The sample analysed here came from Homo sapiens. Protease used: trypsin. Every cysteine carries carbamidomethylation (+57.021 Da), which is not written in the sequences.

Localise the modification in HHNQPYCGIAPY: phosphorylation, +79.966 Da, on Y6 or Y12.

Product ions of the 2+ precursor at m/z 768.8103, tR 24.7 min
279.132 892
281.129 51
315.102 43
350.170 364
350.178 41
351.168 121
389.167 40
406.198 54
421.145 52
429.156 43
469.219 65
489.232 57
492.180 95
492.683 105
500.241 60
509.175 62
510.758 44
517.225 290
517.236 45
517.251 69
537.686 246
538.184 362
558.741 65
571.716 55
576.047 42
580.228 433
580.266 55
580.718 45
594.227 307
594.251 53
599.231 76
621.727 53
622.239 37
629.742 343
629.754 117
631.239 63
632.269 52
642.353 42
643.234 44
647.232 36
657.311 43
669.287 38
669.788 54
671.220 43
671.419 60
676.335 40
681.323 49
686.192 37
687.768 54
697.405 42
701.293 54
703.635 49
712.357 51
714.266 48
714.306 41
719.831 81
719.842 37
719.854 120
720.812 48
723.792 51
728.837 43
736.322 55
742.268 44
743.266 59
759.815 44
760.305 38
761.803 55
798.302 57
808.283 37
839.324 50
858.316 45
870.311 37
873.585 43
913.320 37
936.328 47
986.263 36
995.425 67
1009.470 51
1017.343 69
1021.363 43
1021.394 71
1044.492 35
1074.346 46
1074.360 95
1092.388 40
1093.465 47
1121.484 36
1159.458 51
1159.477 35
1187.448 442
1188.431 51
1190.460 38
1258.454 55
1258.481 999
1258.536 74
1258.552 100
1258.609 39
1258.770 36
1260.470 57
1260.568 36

There is a fit between y2 at 279.132, b9 at 1187.448 and b10 at 1258.481 and Y6, and none between y2 at 279.132, b9 at 1187.448 and b10 at 1258.481 and Y12. Y6 carries the modification: HHNQPY(+79.97)CGIAPY.

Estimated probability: 99%
Peak assignments:
y2 279.132
y3 350.170
b3 389.167
b6²⁺ 429.156
a4 489.232
b7²⁺ 509.175
b4 517.225
b8²⁺ 537.686
b9²⁺ 594.227
b10²⁺ 629.742
p-H3PO4²⁺ 719.831
p-H2O²⁺ 759.815
p-NH3²⁺ 760.305
b7 1017.343
b8 1074.360
b9 1187.448
b10 1258.481